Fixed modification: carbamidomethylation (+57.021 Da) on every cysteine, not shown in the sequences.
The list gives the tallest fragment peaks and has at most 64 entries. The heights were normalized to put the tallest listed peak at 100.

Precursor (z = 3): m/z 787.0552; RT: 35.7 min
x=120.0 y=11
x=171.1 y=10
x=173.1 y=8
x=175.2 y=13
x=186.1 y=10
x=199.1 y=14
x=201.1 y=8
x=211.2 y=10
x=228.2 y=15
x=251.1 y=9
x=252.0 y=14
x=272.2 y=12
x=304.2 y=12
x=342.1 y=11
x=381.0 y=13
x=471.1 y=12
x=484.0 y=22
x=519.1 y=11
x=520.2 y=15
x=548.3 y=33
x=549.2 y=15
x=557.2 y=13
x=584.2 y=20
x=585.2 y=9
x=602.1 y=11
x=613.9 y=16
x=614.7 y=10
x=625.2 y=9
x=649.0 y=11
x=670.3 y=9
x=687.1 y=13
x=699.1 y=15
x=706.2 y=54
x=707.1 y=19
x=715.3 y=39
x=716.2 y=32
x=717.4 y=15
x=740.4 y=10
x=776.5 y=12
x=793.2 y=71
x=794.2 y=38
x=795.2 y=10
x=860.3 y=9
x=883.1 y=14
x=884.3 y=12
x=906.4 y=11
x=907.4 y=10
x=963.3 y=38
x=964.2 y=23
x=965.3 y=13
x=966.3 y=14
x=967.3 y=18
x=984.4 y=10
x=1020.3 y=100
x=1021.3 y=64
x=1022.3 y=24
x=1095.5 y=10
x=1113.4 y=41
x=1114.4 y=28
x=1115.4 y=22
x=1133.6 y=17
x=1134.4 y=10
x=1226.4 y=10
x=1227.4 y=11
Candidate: MPLMEIPATELIGGISGESEER (99%)
PTMs: none
Calculated mass: 2358.1447 Da
Precursor error: -0.4 ppm
Cleavages seen: 14 of 21
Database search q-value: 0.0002
Source protein: Smallminded, isoform A (smid, Q9VS62)
Species: Drosophila melanogaster
Precursor neutral mass: 2358.144 Da
Labelled peaks: {"y1+": 175.2, "a2+": 201.1, "y2+": 304.2, "b3+": 342.1, "y4+": 520.2, "b5-H2O+": 584.2, "b5-H2O+ isotope": 585.2, "b5+": 602.1, "b11++": 613.9, "b12++": 670.3, "b13++": 699.1, "y6+": 706.2, "y6+ isotope": 707.1, "b6+": 715.3, "y7+": 793.2, "y7+ isotope": 794.2, "y8+": 906.4, "y9+": 963.3, "y9+ isotope": 964.2, "b9-H2O+": 966.3, "b9+": 984.4, "y10+": 1020.3, "y10+ isotope": 1021.3, "b10-H2O+": 1095.5, "b10+": 1113.4, "y11+": 1133.6, "y11+ isotope": 1134.4, "b11+": 1226.4}

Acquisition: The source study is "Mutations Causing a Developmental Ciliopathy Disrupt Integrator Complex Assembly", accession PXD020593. Species in the dataset: Drosophila melanogaster and Homo sapiens. Cleaved with trypsin. The data come from Orbitrap Fusion. Fragment m/z values are accurate only to about 0.5.